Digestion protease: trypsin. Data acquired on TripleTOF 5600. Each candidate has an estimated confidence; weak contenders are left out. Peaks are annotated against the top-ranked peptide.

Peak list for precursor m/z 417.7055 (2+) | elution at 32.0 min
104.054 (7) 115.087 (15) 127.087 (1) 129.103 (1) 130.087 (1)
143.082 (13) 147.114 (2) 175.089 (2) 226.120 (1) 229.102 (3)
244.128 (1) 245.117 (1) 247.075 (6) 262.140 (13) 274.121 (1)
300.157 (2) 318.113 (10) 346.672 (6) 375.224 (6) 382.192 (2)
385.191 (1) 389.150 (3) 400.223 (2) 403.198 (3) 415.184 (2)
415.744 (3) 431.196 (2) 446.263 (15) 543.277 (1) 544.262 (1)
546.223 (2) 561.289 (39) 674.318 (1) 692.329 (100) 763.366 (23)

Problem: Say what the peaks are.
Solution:
  147.114 y1+
  262.140 y2+
  375.224 y3+
  446.263 y4+
  561.289 y5+
  692.329 y6+
  346.672 y6++
  763.366 y7+
  382.192 y7++
  143.082 b2+
  274.121 b3+
  389.150 b4+
  129.103 y1-H2O+
  130.087 y1-NH3+
  244.128 y2-H2O+
  245.117 y2-NH3+
  543.277 y5-H2O+
  544.262 y5-NH3+
  674.318 y6-H2O+
  115.087 a2+
  247.075 internal MD
  300.157 internal DAI
  318.113 internal AMD
  415.184 internal DAID
  431.196 internal MDAI
  104.054 imm. M

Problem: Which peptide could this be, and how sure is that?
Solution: AAMDAIDK
Est. probability: 99%
Lower-ranked matches: none

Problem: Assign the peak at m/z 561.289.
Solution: mz=561.289; ion=y5+; description=the last 5 residues (DAIDK), charge 1+

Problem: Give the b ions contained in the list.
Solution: b2, b3 and b4.

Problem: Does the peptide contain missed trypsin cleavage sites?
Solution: It has none.